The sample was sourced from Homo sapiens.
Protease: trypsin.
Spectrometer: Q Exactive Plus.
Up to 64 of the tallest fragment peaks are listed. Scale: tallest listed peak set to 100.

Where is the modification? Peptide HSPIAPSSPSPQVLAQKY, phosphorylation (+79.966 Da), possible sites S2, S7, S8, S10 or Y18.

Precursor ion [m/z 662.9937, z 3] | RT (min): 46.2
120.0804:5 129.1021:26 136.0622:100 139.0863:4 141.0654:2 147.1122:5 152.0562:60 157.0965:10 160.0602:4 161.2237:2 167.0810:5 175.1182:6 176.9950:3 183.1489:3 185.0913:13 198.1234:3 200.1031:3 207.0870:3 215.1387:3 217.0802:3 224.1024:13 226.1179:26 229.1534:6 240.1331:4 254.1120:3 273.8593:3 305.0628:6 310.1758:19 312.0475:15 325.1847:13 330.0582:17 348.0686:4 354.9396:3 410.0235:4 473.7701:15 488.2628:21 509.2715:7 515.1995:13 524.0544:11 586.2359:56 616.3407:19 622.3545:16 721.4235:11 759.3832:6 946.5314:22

It sits on S2: HS(ph)PIAPSSPSPQVLAQKY. Fits S2, not S7: b2 at 305.0628, b4 at 515.1995 and b5 at 586.2359. Judged by b2 at 305.0628, b4 at 515.1995 and b5 at 586.2359, the fit is to S2 and not to S8. There is a fit between b2 at 305.0628, b4 at 515.1995 and b5 at 586.2359 and S2, and none between b2 at 305.0628, b4 at 515.1995 and b5 at 586.2359 and S10.

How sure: 99%
Peak annotations:
310.1758  y2
509.2715  y4
622.3545  y5
721.4235  y6
946.5314  y8
473.7701  y8^2+
305.0628  b2
515.1995  b4
586.2359  b5
207.0870  b2-H3PO4
488.2628  b5-H3PO4
759.3832  b8-H3PO4
325.1847  internal PQV